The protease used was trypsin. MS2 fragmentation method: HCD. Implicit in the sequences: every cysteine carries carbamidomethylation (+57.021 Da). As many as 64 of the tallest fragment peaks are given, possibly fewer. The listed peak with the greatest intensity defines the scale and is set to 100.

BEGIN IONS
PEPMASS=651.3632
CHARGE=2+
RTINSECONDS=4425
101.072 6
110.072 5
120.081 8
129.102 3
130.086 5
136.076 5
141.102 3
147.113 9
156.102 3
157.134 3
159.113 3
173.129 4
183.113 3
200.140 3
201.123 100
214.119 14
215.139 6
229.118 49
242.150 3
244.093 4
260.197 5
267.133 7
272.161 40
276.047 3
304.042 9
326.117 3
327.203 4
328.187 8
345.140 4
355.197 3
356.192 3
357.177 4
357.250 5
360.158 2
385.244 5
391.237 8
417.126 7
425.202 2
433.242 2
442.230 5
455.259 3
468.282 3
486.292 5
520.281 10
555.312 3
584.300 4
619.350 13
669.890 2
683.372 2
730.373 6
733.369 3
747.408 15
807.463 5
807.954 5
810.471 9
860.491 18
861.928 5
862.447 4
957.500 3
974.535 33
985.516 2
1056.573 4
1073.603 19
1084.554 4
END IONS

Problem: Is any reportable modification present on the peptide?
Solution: Modifications to report: none.

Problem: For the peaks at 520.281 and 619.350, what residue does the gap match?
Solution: gap=99.069; residue=valine (V); residue mass=99.068

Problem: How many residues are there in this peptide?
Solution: Number of residues: 11.

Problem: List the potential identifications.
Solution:
1. DIVNLQVEMIK [firm]

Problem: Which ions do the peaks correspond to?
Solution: a2 201.12, b2 229.12, y8 974.54, y9 1073.60, y7 860.49, y6 747.41, int(VN) 214.12, y5 619.35, y4 520.28, y1 147.11, b3 328.19, y3 391.24, Imm-Q 101.07, y1-NH3 130.09, y2 260.20, b4 442.23, y9-NH3 1056.57, int(IVN) 327.20, int(QVE) 357.18, int(NLQ) 356.19, y1-H2O 129.10, int(VNLQ) 455.26, y8-NH3 957.50, b5 555.31, int(LQ) 242.15, b6 683.37, b4-NH3 425.20, int(VEM) 360.16